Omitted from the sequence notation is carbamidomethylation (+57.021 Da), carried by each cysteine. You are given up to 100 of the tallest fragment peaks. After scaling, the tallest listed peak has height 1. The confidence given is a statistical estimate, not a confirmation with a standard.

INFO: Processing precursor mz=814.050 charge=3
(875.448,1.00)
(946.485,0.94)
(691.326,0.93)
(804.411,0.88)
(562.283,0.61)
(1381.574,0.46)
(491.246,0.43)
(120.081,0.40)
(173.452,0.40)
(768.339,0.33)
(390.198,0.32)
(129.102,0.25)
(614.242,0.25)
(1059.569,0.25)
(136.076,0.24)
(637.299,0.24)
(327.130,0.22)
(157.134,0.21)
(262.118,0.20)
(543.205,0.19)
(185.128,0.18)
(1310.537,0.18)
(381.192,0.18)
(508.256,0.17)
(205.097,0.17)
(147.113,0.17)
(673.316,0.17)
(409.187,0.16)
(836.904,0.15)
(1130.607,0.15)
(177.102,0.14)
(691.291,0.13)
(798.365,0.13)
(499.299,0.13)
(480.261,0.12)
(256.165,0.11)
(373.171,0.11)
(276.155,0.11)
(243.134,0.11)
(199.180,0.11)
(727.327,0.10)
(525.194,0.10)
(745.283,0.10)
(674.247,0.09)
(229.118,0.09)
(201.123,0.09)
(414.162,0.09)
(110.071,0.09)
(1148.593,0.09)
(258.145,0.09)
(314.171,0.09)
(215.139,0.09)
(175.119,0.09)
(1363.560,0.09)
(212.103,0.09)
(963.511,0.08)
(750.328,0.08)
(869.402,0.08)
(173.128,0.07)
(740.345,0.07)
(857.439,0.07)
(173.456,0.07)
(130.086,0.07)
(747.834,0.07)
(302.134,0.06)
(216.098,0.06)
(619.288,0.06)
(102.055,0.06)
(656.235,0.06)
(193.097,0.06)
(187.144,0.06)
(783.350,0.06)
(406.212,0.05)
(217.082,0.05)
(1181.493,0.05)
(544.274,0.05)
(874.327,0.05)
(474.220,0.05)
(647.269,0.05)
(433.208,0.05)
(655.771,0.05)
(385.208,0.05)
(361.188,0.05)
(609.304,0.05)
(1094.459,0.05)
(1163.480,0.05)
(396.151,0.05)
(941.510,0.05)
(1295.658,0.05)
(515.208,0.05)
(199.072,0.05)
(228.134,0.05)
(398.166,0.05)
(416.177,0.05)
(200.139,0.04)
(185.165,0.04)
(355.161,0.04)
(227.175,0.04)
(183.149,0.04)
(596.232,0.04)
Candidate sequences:
* GFGFVEMPNDSEALAAIEATNEK [0.99]
Calculated mass: 2439.1264 Da | Cleavages seen: 19 of 22 | Residues whose order the peaks leave open: G1-F2, P8-D10
Explained peaks: y1 at 147.113 | y2 at 276.155 | y3 at 390.198 | y4 at 491.246 | y5 at 562.283 | y6 at 691.326 | y7 at 804.411 | y8 at 875.448 | y9 at 946.485 | y10 at 1059.569 | y11 at 1130.607 | y16^2+ at 836.904 | b2 at 205.097 | b3 at 262.118 | b4 at 409.187 | b5 at 508.256 | b6 at 637.299 | b7 at 768.339 | b10 at 1094.459 | b11 at 1181.493 | b12 at 1310.537 | b13 at 1381.574 | y1-18 at 129.102 | y1-17 at 130.086 | y2-18 at 258.145 | y3-17 at 373.171 | y4-17 at 474.220 | y5-18 at 544.274 | y6-18 at 673.316 | y8-18 at 857.439 | b6-18 at 619.288 | b7-18 at 750.328 | b11-18 at 1163.480 | b13-18 at 1363.560 | a2 at 177.102 | a4 at 381.192 | a5 at 480.261 | a6 at 609.304 | a7 at 740.345 | internal-AL-28 at 157.134 | internal-AL at 185.128 | internal-SE-18 at 199.072 | internal-VE-28 at 201.123 | internal-PN at 212.103 | internal-IE-28 at 215.139 | internal-TN at 216.098 | internal-SE at 217.082 | internal-VE at 229.118 | internal-IE at 243.134 | internal-ALA at 256.165 | internal-EAT at 302.134 | internal-EAL at 314.171 | internal-PND at 327.130 | internal-EALA at 385.208 | internal-PNDS at 414.162 | internal-EATN at 416.177 | internal-GFVE at 433.208 | internal-PNDSE at 543.205 | internal-PNDSEA at 614.242 | E immonium at 102.055 | F immonium at 120.081

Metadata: Species listed for the study: Sulfurospirillum multivorans and Sulfurospirillum cavolei NBRC 109482. The sample: material: cells; extract: crude extract, short SDS gel cleanup. Digestion was done with trypsin. Mass spectrometer: Orbitrap Fusion. Fragmentation method: HCD.